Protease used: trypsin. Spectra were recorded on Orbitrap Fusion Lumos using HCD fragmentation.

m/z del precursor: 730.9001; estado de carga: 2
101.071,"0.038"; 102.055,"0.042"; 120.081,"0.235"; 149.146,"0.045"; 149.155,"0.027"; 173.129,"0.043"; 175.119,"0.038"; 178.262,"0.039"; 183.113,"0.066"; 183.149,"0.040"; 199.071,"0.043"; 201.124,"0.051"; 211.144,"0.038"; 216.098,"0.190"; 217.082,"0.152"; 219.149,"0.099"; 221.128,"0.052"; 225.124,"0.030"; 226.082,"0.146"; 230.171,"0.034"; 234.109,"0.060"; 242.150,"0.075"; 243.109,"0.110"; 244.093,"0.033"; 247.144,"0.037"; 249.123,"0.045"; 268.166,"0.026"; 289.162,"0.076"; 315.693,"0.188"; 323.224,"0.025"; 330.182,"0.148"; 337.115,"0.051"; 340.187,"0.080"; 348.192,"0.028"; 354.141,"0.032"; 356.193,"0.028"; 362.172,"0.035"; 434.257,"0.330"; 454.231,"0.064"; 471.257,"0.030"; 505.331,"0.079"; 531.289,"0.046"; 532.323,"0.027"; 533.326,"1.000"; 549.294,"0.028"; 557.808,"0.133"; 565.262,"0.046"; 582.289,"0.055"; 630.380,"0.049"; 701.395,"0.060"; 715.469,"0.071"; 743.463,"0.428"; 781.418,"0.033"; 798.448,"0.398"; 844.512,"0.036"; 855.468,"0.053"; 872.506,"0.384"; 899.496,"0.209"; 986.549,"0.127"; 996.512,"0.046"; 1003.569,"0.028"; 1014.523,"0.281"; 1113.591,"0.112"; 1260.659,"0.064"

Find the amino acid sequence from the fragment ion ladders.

Charge 2+ and m/z 730.9001 put the neutral mass of the precursor at 1459.786 Da.

b ions: N-terminus first, starting mass one proton (1.007):
b1 434.257: +433.250 = E with the terminal +304.21
b2 533.326: +99.069 = V
b3 630.380: +97.054 = P
b4 743.463: +113.083 = L/I
b5 872.506: +129.043 = E
b6 986.549: +114.043 = N
From the final b ion to the full peptide (MH+, water subtracted): 456.23 = residues not identified by this step

These singly charged ions give only part of the sequence: (tmtpro)-EVPLEN(456.23 Da). Each L may be isoleucine.

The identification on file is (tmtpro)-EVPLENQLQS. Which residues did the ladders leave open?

456.23 = QLQS (calculated 456.233)
Peptide mass: 1459.784 Da (calculated).

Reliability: 99%
Peaks accounted for:
| m/z | ion |
|---|---|
| 101.071 | Q immonium |
| 102.055 | E immonium |
| 183.149 | int. PL-CO |
| 211.144 | int. PL |
| 216.098 | y2-H2O+ |
| 217.082 | y2-NH3+ |
| 226.082 | int. EN-H2O |
| 234.109 | y2+ |
| 242.150 | int. QL |
| 243.109 | int. NQ |
| 244.093 | int. EN |
| 340.187 | int. PLE |
| 356.193 | int. NQL |
| 434.257 | b1+ |
| 454.231 | int. PLEN |
| 505.331 | a2+ |
| 533.326 | b2+ |
| 582.289 | int. PLENQ |
| 630.380 | b3+ |
| 715.469 | a4+ |
| 743.463 | b4+ |
| 844.512 | a5+ |
| 872.506 | b5+ |
| 986.549 | b6+ |